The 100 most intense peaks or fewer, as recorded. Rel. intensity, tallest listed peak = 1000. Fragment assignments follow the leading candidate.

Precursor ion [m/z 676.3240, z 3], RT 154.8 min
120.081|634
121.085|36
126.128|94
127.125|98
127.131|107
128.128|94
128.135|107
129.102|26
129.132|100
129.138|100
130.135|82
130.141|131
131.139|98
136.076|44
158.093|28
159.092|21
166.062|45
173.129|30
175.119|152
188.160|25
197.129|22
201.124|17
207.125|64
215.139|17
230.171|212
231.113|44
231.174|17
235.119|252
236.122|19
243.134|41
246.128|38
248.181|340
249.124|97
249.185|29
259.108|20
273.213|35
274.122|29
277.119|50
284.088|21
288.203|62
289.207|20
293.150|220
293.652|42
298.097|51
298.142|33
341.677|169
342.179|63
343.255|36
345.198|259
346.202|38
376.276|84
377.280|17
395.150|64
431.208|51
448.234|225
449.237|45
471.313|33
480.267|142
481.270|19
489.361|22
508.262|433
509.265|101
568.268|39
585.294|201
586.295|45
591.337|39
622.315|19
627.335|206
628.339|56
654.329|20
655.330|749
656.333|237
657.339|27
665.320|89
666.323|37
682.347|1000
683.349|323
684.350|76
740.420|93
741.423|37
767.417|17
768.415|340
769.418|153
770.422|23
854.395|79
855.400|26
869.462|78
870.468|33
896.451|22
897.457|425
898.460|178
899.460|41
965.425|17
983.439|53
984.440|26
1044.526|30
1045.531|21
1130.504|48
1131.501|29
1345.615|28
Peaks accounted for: y1 +R at 175.119; y2 +L at 288.203; y3 +C(cam) at 448.234; y4 +H at 585.294; y4++ at 293.150; y5 +P at 682.347; y5++ at 341.677; y7 +GD at 854.395; y8 +E at 983.439; y9 +F at 1130.504; b1 +(tmt)-D at 345.198; b2 +Y at 508.262; b3 +F at 655.330; b4 +L at 768.415; b5 +E at 897.457; b6 +F at 1044.526; b9 +EGD at 1345.615; y1-NH3 at 158.093; y3-NH3 at 431.208; y4-NH3 at 568.268; y5-NH3 at 665.320; y8-H2O at 965.425; a2 at 480.267; a3 at 627.335; a4 at 740.420; a5 at 869.462; int(PH-CO) at 207.125; int(LE-CO) at 215.139; int(PH) at 235.119; int(LE) at 243.134; int(C(cam)L-CO) at 246.128; int(EF-CO) at 249.124; int(EF-H2O) at 259.108; int(C(cam)L) at 274.122; int(EF) at 277.119; int(HC(cam)) at 298.097; int(PHC(cam)) at 395.150; F immonium at 120.081; Y immonium at 136.076; whole tag at 230.171; tag reporter at 126.128; tag reporter at 127.125; tag reporter at 127.131; tag reporter at 128.128; tag reporter at 128.135; tag reporter at 129.132; tag reporter at 129.138; tag reporter at 130.135; tag reporter at 130.141; tag reporter at 131.139; F immonium iso1 at 121.085; whole tag iso1 at 231.174; int(PH) iso1 at 236.122; y2 iso1 at 289.207; y4++ iso1 at 293.652; y5++ iso1 at 342.179; b1 iso1 at 346.202; y3 iso1 at 449.237; a2 iso1 at 481.270; b2 iso1 at 509.265; y4 iso1 at 586.295; a3 iso1 at 628.339; b3 iso1 at 656.333; b3 iso2 at 657.339; y5-NH3 iso1 at 666.323; y5 iso1 at 683.349; y5 iso2 at 684.350; a4 iso1 at 741.423; b4 iso1 at 769.418; b4 iso2 at 770.422; y7 iso1 at 855.400; a5 iso1 at 870.468; b5 iso1 at 898.460; b5 iso2 at 899.460; y8 iso1 at 984.440; b6 iso1 at 1045.531; y9 iso1 at 1131.501
Leading candidate: (tmt)-DYFLEFEGDPHC(cam)LR 99%
PTMs: a TMT 6/10/11-plex tag on the N-terminus and carbamidomethylation on C12 | Calculated mass: 2025.9458 Da | Matched intensity: 91% | Source protein: Guanine nucleotide-binding protein subunit alpha-13 (GNA13, Q14344) | Precursor neutral mass: 2025.950 Da | Order taken from the database: G8-D9

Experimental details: The biological source of the sample is Homo sapiens. Conditions of this sample: material: lung tissue; clinical group: never-smoker lung adenocarcinoma without EGFR or ALK alteration; extract: tryptic peptides, high-pH reversed-phase fraction, global proteome; fraction: 24. The peptides result from digestion with trypsin. The measurements used Q Exactive as the mass spectrometer and HCD for fragmentation.